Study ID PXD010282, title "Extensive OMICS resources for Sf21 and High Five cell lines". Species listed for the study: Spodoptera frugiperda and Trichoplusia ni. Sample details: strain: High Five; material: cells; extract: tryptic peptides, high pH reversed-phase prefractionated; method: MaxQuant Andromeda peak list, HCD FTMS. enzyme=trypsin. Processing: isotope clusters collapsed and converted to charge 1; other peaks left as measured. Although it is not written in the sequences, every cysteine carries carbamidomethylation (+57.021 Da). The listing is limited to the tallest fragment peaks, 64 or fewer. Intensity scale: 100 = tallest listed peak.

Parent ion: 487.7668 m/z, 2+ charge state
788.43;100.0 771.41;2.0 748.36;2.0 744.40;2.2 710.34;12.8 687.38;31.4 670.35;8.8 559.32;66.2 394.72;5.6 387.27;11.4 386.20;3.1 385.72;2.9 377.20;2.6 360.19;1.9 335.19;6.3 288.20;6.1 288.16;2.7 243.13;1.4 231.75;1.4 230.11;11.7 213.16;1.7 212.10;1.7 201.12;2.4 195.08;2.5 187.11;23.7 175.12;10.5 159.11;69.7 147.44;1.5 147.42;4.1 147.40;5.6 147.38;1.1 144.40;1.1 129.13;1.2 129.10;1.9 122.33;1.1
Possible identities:
  SVTQGDVIR [99%]
Molecular formula: C40H71N13O15; Theoretical neutral mass: 973.5193 Da; Explained intensity: 89%; Bond coverage: 6 of 8; Measured neutral mass: 973.519 Da
Peak annotations: a2 at 159.11; y1 at 175.12; b2 at 187.11; internal-VT at 201.12; internal-TQ-H2O at 212.10; internal-VI at 213.16; internal-TQ at 230.11; b3 at 288.16; y2 at 288.20; y6-H2O++ at 335.19; y7-H2O++ at 385.72; y7-NH3++ at 386.20; y3 at 387.27; y7++ at 394.72; y5 at 559.32; y6-NH3 at 670.35; y6 at 687.38; y7 at 788.43